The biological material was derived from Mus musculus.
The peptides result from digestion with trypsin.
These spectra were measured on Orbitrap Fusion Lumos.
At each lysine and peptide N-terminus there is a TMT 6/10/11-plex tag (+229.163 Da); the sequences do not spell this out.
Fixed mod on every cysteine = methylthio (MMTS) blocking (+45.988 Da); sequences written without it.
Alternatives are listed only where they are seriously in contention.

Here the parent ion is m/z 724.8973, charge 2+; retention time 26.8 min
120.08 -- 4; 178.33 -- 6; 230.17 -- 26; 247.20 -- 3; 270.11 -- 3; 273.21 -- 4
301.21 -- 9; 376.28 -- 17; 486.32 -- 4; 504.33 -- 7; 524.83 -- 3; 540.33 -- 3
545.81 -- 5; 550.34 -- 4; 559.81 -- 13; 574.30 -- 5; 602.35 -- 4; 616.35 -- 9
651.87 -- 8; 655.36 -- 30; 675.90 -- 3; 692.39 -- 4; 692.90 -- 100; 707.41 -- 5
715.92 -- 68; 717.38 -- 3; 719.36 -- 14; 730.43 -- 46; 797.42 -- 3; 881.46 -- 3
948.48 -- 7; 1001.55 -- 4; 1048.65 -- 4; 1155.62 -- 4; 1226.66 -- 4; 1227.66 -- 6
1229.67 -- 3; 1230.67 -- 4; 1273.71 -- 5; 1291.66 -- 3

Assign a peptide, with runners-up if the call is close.
AM(+15.99)GVDPQ(+0.98)QK
Assignment confidence: probable, 95%
Alternative assignments: -

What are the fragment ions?
692.90 → precursor-CH4SO++
730.43 → y4
655.36 → b5-CH4SO
230.17 → tag ion
376.28 → y1
719.36 → b5
301.21 → b1
616.35 → y3-NH3
504.33 → y2
273.21 → a1
486.32 → y2-H2O
1001.55 → y7
540.33 → b4-CH4SO
881.46 → b7-CH4SO

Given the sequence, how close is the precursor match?
Taking 724.8946 as the calculated m/z, the error equals +3.7 ppm.

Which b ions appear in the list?
b1 and b5.

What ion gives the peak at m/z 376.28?
For m/z 376.28, the assignment is y1: the last residue (K), charge 1+.